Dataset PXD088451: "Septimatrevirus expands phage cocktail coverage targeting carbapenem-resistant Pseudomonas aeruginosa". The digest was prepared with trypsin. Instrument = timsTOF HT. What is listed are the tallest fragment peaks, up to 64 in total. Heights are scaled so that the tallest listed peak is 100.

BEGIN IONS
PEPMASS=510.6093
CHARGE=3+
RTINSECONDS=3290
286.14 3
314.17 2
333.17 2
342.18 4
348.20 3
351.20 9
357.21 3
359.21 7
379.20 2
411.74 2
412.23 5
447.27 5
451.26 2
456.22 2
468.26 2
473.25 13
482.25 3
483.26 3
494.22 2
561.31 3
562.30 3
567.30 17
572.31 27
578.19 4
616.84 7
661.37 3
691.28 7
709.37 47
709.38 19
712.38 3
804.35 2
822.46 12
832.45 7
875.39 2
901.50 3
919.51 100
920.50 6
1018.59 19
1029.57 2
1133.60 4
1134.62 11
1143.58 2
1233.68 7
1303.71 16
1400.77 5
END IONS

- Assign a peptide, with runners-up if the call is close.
  1. EPAVDVPIHVNPSR 99%

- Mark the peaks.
  * 286.14 = int. AVD
* 314.17 = int. VDV
* 342.18 = y3-NH3
* 348.20 = int. PIH
* 359.21 = y3
* 379.20 = b4-H2O
* 411.74 = y7^2
* 447.27 = int. VPIH
* 451.26 = y8-H2O^2
* 456.22 = y4-NH3
* 473.25 = y4
* 494.22 = b5-H2O
* 561.31 = int. PIHVN
* 567.30 = y10^2
* 572.31 = y5
* 616.84 = y11^2
* 709.37 = y6
* 822.46 = y7
* 901.50 = y8-H2O
* 919.51 = y8
* 1018.59 = y9
* 1133.60 = y10
* 1303.71 = y12
* 1400.77 = y13

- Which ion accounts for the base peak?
  The m/z 919.51 peak is y8, meaning the last 8 residues (PIHVNPSR), charge 1+.